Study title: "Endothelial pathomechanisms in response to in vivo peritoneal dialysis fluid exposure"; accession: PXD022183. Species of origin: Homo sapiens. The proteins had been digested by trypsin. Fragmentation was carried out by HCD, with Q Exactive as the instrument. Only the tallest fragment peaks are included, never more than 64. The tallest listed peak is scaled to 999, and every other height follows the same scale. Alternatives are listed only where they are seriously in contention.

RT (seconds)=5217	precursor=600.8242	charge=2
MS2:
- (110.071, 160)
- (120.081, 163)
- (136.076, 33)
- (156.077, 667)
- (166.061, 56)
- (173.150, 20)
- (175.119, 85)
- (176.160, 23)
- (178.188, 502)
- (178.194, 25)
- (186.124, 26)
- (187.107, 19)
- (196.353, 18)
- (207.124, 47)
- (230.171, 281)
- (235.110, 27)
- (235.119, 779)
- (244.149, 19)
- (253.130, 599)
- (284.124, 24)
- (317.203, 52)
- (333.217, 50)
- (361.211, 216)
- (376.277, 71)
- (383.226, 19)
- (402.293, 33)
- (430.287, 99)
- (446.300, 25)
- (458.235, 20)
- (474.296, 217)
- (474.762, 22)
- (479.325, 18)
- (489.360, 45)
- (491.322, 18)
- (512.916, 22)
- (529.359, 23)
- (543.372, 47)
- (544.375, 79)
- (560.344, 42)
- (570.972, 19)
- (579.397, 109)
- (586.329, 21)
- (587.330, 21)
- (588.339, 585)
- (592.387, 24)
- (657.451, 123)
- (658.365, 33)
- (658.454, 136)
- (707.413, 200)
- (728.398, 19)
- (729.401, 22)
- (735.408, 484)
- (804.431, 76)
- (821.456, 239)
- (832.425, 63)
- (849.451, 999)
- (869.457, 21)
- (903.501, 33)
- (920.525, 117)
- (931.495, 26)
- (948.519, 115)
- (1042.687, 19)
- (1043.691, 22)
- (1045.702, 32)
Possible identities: {"(+229.16)-MLNFNVPH": "99%"}
Modifications: a TMT 6/10/11-plex tag on the N-terminus
Chemical formula: C52[13C]4H86N13[15N]O13S
Mass error: +1.2 ppm
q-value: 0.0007
From protein: Sec1 family domain-containing protein 1 (SCFD1, Q8WVM8)
Residues: 26-33
Precursor neutral mass: 1199.634 Da
Specificity: one end was not made by the enzyme
Annotated peaks: 110.07 -> H immonium | 120.08 -> F immonium | 156.08 -> y1 | 230.17 -> whole tag | 235.12 -> y2-18 | 253.13 -> y2 | 333.22 -> a1 | 361.21 -> b1 | 446.30 -> a2 | 474.30 -> b2 | 560.34 -> a3 | 588.34 -> b3 | 707.41 -> a4 | 735.41 -> b4 | 821.46 -> a5 | 832.43 -> b5-17 | 849.45 -> b5 | 920.53 -> a6 | 931.50 -> b6-17 | 948.52 -> b6